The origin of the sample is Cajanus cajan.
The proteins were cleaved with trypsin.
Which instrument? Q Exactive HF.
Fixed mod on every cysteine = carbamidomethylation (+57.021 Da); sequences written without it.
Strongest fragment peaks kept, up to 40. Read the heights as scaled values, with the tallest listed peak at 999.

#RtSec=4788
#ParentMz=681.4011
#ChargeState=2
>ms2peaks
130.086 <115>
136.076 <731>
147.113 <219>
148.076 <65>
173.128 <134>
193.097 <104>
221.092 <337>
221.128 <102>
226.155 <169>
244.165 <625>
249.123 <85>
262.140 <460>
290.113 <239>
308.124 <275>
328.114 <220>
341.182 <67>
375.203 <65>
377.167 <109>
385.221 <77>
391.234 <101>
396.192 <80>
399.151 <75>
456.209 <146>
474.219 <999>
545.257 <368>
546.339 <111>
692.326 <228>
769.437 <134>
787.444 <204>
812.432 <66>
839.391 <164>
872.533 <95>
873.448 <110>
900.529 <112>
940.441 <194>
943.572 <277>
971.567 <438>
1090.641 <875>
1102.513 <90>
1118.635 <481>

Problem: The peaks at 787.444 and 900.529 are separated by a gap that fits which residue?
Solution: That is a gap of 113.085, so it matches leucine or isoleucine (L/I) (residue mass 113.084).

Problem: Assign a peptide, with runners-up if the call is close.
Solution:
#1 RLYIPGSLAFPK	0.99

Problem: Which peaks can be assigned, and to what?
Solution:
* 130.086 = y1-NH3
* 136.076 = imm Y
* 147.113 = y1
* 226.155 = y2-H2O
* 244.165 = y2
* 385.221 = b7-H2O 2+
* 391.234 = y3
* 546.339 = b4
* 769.437 = b7-H2O
* 787.444 = b7
* 872.533 = a8
* 900.529 = b8
* 943.572 = a9
* 971.567 = b9
* 1090.641 = a10
* 1118.635 = b10

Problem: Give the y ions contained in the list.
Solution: y1, y2 and y3.